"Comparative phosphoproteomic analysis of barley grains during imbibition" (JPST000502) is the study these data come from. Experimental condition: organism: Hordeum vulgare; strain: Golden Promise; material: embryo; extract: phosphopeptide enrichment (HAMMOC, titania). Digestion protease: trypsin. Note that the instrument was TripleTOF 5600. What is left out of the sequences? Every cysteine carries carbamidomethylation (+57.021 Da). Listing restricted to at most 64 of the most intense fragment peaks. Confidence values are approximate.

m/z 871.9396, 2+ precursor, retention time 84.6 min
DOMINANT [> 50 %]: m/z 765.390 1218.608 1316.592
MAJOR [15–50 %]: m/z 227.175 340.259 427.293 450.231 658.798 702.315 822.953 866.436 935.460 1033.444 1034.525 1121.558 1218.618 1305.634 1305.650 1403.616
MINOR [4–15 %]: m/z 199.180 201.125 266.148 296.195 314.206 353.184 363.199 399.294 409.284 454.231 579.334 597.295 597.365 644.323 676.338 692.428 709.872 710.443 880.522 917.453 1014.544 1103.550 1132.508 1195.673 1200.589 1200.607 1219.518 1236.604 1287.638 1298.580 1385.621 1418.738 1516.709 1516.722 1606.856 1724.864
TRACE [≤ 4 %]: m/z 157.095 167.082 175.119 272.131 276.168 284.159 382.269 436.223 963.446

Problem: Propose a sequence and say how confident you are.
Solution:
1. LLISPSVS[Phospho]TPAFSSTR: very strong

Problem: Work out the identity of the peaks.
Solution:
175.119,y1
199.180,a2
201.125,int. IS
227.175,b2
266.148,int. PSV-H2O
276.168,y2
284.159,int. PSV
296.195,int. LIS-H2O
314.206,int. LIS
340.259,b3
363.199,y3
399.294,a4
409.284,b4-H2O
427.293,b4
450.231,y4
597.295,y5
658.798,y12^2+
692.428,b7-H2O
702.315,y13^2+
709.872,y14-H3PO4^2+
710.443,b7
765.390,y7
822.953,p-H3PO4^2+
866.436,y8
880.522,b9-H3PO4
935.460,y9-H3PO4
1033.444,y9
1034.525,y10-H3PO4
1121.558,y11-H3PO4
1132.508,y10
1195.673,b12-H3PO4
1218.608,y12-H3PO4
1219.518,y11
1298.580,y12-H2O
1305.650,y13-H3PO4
1316.592,y12
1385.621,y13-H2O
1403.616,y13
1418.738,y14-H3PO4
1516.709,y14

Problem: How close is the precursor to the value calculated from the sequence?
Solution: m/z (calc) = 871.9399; error = -0.3 ppm.

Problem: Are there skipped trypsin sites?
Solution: Zero missed sites.